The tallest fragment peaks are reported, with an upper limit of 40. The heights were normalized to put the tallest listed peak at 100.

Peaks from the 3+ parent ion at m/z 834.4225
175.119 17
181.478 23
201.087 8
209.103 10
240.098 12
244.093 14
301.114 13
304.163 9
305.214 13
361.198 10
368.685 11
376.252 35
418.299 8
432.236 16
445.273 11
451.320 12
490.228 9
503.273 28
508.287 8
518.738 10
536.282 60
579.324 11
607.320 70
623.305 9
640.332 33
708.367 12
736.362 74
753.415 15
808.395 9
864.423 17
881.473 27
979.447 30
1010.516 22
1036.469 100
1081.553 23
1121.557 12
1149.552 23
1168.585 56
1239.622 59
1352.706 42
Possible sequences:
1. (+304.21)-AC(+57.02)AEQDGILASAEQLHAAWR - confident, 99%
Matched intensity: 88% | Precursor neutral mass: 2500.246 Da
Fragment assignments: y1 at 175.12; y2 at 361.20; y3 at 432.24; y4 at 503.27; y5 at 640.33; y6 at 753.42; y7 at 881.47; y8 at 1010.52; y9 at 1081.55; y10 at 1168.59; y11 at 1239.62; y12 at 1352.71; b1 at 376.25; b2 at 536.28; b3 at 607.32; b4 at 736.36; b5 at 864.42; b6 at 979.45; b7 at 1036.47; b8 at 1149.55; y5-NH3 at 623.31; a2 at 508.29; a3 at 579.32; a4 at 708.37; a8 at 1121.56; internal AE at 201.09; internal HA at 209.10; internal QD at 244.09; internal QDG at 301.11; cleaved tag at 305.21

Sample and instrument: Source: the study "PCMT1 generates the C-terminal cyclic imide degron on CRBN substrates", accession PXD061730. Species listed for the study: Homo sapiens and Mus musculus. Sample details: run type: fraction series; material: hippocampus; tmt channels: wild type and Crbn knockout mice (4 each); fraction: 7. Digestion of the proteins employed trypsin. Data were collected with HCD fragmentation on Orbitrap Eclipse.